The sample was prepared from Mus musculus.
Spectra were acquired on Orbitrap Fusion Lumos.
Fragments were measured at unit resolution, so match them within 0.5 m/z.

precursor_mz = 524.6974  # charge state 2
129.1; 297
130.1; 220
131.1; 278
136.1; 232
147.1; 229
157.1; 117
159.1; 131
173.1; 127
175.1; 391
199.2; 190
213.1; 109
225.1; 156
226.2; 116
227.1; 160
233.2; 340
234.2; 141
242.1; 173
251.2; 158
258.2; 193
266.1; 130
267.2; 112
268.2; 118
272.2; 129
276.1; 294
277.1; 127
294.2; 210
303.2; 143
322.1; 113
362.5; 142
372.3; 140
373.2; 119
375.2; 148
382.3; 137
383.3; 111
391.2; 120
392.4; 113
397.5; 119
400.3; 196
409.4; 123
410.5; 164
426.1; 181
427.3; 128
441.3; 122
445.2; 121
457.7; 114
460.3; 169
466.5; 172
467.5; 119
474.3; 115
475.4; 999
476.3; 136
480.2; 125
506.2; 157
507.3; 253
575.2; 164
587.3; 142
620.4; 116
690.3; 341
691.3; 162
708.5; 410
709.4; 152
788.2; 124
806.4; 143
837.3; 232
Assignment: LFDDS[Phospho]DEK (prob. 99%)
Calculated mass: 1047.3798 Da; Error: +0.4 ppm; Intensity explained: 30%; Cleavages seen: 4 of 7; From protein: 17S U2 SnRNP complex component HTATSF1 (Htatsf1, Q8BGC0); Protein positions: 675-682
Annotation:
129.1,y1-H2O
147.1,y1
233.2,a2
276.1,y2
391.2,y3
460.3,y4-H3PO4
475.4,parent-H3PO4++
575.2,y5-H3PO4
690.3,y6-H3PO4
691.3,y6-H3PO4 M+1
788.2,y6
837.3,y7-H3PO4